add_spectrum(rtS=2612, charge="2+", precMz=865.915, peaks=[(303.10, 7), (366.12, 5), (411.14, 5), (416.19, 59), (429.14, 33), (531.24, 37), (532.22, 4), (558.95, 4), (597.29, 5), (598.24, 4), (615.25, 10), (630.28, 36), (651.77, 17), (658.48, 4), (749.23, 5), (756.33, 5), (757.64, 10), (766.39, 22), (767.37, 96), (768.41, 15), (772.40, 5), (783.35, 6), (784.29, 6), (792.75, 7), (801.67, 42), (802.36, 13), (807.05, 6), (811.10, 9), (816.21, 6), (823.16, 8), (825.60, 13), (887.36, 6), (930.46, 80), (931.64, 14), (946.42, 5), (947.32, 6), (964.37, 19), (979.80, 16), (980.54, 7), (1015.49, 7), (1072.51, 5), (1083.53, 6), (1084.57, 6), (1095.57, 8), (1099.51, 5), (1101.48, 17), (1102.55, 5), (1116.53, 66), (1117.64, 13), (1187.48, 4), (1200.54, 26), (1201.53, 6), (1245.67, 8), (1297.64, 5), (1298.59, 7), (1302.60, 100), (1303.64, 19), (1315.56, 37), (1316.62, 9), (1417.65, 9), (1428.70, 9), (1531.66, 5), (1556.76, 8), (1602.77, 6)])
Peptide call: KANDGEWYHVDIQR (almost certain, 99%)
Theoretical neutral mass: 1729.8172 Da; Matched intensity: 85%; Bond coverage: 13 of 13; Residues the ladder does not order: none
Peaks accounted for:
303.10 y2
411.14 b4-H2O
416.19 y3
429.14 b4
531.24 y4
532.22 y4 M+1
558.95 y8 2+
597.29 b6-H2O
615.25 b6
630.28 y5
651.77 y10 2+
766.39 y12 2+
767.37 y6
768.41 y6 M+1
783.35 b7-H2O
801.67 y13 2+
930.46 y7
931.64 y7 M+1
946.42 b8-H2O
947.32 b8-NH3
964.37 b8
1083.53 b9-H2O
1084.57 b9-NH3
1099.51 y8-NH3
1101.48 b9
1102.55 b9 M+1
1116.53 y8
1117.64 y8 M+1
1200.54 b10
1201.53 b10 M+1
1245.67 y9
1297.64 b11-H2O
1298.59 b11-NH3
1302.60 y10
1303.64 y10 M+1
1315.56 b11
1316.62 b11 M+1
1417.65 y11
1428.70 b12
1531.66 y12
1556.76 b13
1602.77 y13

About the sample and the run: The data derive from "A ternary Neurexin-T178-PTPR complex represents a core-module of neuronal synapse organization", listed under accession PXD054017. The study covers Mus musculus and Rattus norvegicus. Experimental condition: material: brain membrane fraction; treatment: affinity purification with anti-NRX3; method: Orbitrap Elite, CID top10. Protein cleavage by trypsin. Fragment m/z values are accurate only to about 0.5.